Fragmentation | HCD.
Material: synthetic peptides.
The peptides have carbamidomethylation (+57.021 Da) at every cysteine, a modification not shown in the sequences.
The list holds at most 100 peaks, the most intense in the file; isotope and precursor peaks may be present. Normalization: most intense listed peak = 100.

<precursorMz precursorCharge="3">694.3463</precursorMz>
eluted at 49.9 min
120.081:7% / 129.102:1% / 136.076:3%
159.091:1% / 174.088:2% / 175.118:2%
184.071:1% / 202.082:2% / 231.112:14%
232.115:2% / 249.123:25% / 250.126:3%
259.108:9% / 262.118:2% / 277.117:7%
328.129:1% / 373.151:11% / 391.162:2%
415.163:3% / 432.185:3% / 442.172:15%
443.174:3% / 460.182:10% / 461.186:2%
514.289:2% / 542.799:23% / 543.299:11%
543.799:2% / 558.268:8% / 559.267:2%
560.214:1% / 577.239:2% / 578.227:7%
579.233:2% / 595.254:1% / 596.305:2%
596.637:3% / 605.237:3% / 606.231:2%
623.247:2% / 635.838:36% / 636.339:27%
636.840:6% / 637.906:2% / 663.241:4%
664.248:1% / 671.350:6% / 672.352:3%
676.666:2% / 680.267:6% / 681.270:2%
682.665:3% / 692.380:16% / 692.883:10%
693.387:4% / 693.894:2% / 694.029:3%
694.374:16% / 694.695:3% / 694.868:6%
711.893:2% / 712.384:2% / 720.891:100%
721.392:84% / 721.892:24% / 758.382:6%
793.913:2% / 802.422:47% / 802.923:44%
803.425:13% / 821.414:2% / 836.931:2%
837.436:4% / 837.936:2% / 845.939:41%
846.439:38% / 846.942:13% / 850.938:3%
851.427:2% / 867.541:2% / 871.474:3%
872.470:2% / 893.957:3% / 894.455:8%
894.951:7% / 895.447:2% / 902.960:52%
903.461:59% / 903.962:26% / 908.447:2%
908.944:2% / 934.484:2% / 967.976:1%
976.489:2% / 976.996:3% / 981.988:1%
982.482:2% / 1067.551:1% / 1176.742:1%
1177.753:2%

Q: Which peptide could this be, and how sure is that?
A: EFNSYGLWGRLSLGYYR [0.99]

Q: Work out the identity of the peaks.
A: 120.081 is Imm-F; 136.076 is Imm-Y; 159.091 is Imm-W; 174.088 is int(NS-CO); 175.118 is y1; 184.071 is int(NS-H2O); 202.082 is int(NS); 249.123 is a2; 250.126 is a2 isotope; 259.108 is b2-H2O; 262.118 is int(FN); 277.117 is b2; 373.151 is b3-H2O; 391.162 is b3; 460.182 is b4-H2O; 461.186 is b4-H2O isotope; 514.289 is y8++; 542.799 is y9++; 543.299 is y9++ isotope; 543.799 is y9++ 2nd isotope; 558.268 is y4; 559.267 is y4 isotope; 623.247 is b5-H2O; 635.838 is y10++; 636.339 is y10++ isotope; 636.840 is y10++ 2nd isotope; 671.350 is y5; 672.352 is y5 isotope; 680.267 is b6-H2O; 681.270 is b6-H2O isotope; 692.380 is y11++; 692.883 is y11++ isotope; 693.387 is y11++ 2nd isotope; 693.894 is y11++ 3rd isotope; 711.893 is y12-H2O++; 712.384 is y12-NH3++; 720.891 is y12++; 721.392 is y12++ isotope; 721.892 is y12++ 2nd isotope; 758.382 is y6; 793.913 is y13-NH3++; 802.422 is y13++; 802.923 is y13++ isotope; 803.425 is y13++ 2nd isotope; 836.931 is y14-H2O++; 837.436 is y14-NH3++; 837.936 is y14-NH3++ isotope; 845.939 is y14++; 846.439 is y14++ isotope; 846.942 is y14++ 2nd isotope; 871.474 is y7; 872.470 is y7 isotope; 893.957 is y15-H2O++; 894.455 is y15-NH3++; 894.951 is y15-NH3++ isotope; 895.447 is y15-NH3++ 2nd isotope; 902.960 is y15++; 903.461 is y15++ isotope; 903.962 is y15++ 2nd isotope; 967.976 is y16-NH3++; 976.489 is y16++; 976.996 is y16++ isotope; 1067.551 is y9-NH3

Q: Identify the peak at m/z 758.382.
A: Peak m/z 758.382 -> y6: the last 6 residues (SLGYYR), charge 1+.

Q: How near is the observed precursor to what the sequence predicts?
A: A theoretical m/z of 694.3462 puts the error at +0.2 ppm.

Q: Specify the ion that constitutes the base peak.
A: The ion y12++ accounts for m/z 720.891: the last 12 residues (GLWGRLSLGYYR), charge 2+.

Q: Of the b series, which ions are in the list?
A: b2 and b3.